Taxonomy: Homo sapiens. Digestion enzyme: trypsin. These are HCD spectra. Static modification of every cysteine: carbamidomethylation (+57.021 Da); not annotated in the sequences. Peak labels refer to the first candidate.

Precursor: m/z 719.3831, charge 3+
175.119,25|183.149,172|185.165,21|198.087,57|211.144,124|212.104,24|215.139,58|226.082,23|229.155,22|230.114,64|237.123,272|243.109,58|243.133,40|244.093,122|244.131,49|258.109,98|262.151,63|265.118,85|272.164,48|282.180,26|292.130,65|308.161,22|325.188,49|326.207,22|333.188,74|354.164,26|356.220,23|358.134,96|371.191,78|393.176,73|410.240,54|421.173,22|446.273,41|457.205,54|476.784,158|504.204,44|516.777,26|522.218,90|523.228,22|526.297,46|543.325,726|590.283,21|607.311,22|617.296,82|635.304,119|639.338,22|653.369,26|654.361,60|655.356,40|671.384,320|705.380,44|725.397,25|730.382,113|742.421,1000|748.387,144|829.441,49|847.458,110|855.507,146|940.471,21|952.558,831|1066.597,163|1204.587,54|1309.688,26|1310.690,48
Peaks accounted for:
175.119	y1
183.149	internal PI-CO
211.144	internal PI
212.104	internal NP
215.139	internal EL-CO
230.114	internal QE-CO
237.123	a2
243.109	internal QN
243.133	internal EL
244.093	internal N[Deamidated]Q
258.109	internal QE
262.151	y2
265.118	b2
272.164	y5++
282.180	internal PIA
292.130	internal YQ
325.188	internal NPI
333.188	y3
356.220	internal ELL
358.134	internal N[Deamidated]QN
371.191	internal QEL
393.176	b3
410.240	internal PIAQ
421.173	internal YQE
446.273	y4
457.205	internal VN[Deamidated]QN
476.784	y9++
504.204	b4-H2O
522.218	b4
526.297	y5-NH3
543.325	y5
607.311	a5
617.296	b5-H2O
635.304	b5
653.369	y6-H2O
654.361	y6-NH3
671.384	y6
725.397	y7-NH3
730.382	b6-H2O
742.421	y7
748.387	b6
829.441	b7-H2O
847.458	b7
855.507	y8
952.558	y9
1066.597	y10
1204.587	b10
1309.688	y12
Call: TYQELLVN[Deamidated]QNPIAQPLASR, probability 0.60; alternatively TYQELLVNQ[Deamidated]NPIAQPLASR, probability 0.40
Positional isomers that this scan does not fully resolve.